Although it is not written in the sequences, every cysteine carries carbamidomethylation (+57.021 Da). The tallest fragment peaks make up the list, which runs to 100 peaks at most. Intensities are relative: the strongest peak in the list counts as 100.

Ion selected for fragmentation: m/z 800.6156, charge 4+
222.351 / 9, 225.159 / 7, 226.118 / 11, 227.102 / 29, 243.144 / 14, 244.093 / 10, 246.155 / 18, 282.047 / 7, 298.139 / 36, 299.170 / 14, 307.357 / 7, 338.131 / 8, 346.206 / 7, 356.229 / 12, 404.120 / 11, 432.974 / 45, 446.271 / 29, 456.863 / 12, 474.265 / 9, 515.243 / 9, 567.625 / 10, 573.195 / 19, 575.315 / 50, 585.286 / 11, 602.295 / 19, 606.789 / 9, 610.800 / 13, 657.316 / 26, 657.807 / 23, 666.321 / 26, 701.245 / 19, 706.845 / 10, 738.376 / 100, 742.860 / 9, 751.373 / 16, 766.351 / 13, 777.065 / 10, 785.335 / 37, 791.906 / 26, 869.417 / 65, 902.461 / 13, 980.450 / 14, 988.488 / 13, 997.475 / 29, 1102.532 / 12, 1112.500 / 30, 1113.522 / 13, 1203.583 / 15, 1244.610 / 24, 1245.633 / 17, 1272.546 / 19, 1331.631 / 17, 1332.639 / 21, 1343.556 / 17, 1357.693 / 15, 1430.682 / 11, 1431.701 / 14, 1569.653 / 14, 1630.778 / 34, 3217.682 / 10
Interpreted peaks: 246.155: y2 +AR, 446.271: y4 +SL, 575.315: y5 +E, 738.376: y6 +Y, 869.417: y7 +M, 997.475: y8 +Q, 1112.500: y9 +D, 1272.546: y10 +C, 1343.556: y11 +A, 1569.653: y13 +PE, 785.335: y13^2, 299.170: b3 +VAQ, 988.488: b9, 1102.532: b10 +N, 1203.583: b11 +T, 602.295: b11^2, 1331.631: b12 +Q, 666.321: b12^2, 1430.682: b13 +V, 751.373: b14^2 +A, 1630.778: b15 +E, 980.450: y8-17, 657.316: b12-18^2, 657.807: b12-17^2, 706.845: b13-18^2, 742.860: b14-17^2, 227.102: int(EP), 244.093: int(EN), 298.139: int(AEP), 404.120: int(CDQ), 573.195: int(PEACD), 1332.639: b12+i
Proposed peptides:
* VAQAFREGENTQVAEPEACDQMYESLAR, probability 0.99
Chemical formula: C133H207N39O49S2
Precursor mass error: -0.4 ppm
Explained intensity: 68%
Protein: Ubiquinol-cytochrome c reductase complex assembly factor 2 (UQCC2, Q9BRT2)
Residues: 35-62
Organism: Homo sapiens

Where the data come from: Organisms in this study: Homo sapiens and Mus musculus. Digestion was done with trypsin. The spectra were recorded on Q Exactive.